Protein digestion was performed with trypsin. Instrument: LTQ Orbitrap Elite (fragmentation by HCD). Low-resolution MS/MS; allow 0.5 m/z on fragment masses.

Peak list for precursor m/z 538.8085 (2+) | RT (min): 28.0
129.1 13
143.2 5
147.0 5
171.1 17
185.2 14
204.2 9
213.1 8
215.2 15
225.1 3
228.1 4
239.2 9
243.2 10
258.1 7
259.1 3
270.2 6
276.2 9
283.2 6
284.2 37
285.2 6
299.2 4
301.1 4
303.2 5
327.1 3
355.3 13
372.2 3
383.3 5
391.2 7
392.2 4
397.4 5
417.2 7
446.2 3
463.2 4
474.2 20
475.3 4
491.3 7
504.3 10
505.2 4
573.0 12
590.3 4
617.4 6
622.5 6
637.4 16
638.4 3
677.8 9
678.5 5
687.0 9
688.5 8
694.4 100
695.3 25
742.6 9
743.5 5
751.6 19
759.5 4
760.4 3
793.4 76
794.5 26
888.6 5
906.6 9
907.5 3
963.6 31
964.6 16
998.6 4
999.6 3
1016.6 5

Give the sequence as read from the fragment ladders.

Precursor m/z 538.8085, charge 2+, neutral mass 1075.602 Da.

Series: y; read from: C-terminus; start: water plus a proton (19.018):
y1 147.0: +128.0 = K/Q
y2 204.2: +57.2 = G
y3 303.2: +99.0 = V
y4 417.2: +114.0 = N
y5 474.2: +57.0 = G
y6 637.4: +163.2 = Y
y7 694.4: +57.0 = G
y8 793.4: +99.0 = V
y9 906.6: +113.2 = L/I
y10 963.6: +57.0 = G
Going from the last y ion to the whole peptide (MH+): 113.0 = L/I

For the b series, read from the N-terminus and start from a proton (1.007):
b2 171.1: +170.1 = a gap (could be A + V, or G + L/I, in either order)
b3 284.2: +113.1 = L/I
b4 383.3: +99.1 = V

With a calculated mass of 1075.603 Da, IGIVGYGNVGK is the matched peptide. These steps cannot tell L from I or K from Q.

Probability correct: 99%
Marked peaks:
147.0: y1 +K
204.2: y2 +G
303.2: y3 +V
417.2: y4 +N
474.2: y5 +G
637.4: y6 +Y
694.4: y7 +G
793.4: y8 +V
397.4: y8^2
906.6: y9 +I
963.6: y10 +G
171.1: b2 +IG
284.2: b3 +I
383.3: b4 +V
129.1: y1-H2O
888.6: y9-H2O
143.2: a2
355.3: a4
475.3: y5 isotope
638.4: y6 isotope
695.3: y7 isotope
794.5: y8 isotope
907.5: y9 isotope
964.6: y10 isotope